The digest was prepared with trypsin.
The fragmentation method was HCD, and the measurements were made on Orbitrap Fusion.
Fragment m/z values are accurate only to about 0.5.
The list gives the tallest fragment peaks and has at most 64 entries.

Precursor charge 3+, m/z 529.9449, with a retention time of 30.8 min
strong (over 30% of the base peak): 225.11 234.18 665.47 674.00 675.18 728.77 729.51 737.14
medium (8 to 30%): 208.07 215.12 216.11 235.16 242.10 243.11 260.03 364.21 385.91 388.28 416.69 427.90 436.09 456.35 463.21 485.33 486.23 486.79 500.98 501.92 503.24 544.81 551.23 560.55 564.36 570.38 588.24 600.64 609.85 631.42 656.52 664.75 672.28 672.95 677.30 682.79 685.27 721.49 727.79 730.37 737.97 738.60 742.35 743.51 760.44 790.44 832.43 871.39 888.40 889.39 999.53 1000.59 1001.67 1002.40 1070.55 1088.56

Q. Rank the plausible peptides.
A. IQEESIQEKDQLK
Confidence: 99%

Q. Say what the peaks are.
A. 225.11 -> b2-NH3, 242.10 -> b2 or y2-H2O, 260.03 -> y2, 388.28 -> y3, 503.24 -> y4, 544.81 -> y9++, 631.42 -> y5, 674.00 -> y11++, 721.49 -> b12++, 760.44 -> y6, 888.40 -> y7, 889.39 -> y7 M+1, 1088.56 -> y9

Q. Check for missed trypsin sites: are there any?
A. The chain stayed uncut after K9, which makes 1.

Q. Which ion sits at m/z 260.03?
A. The ion y2 gives the peak at m/z 260.03; it corresponds to the last 2 residues (LK), charge 1+.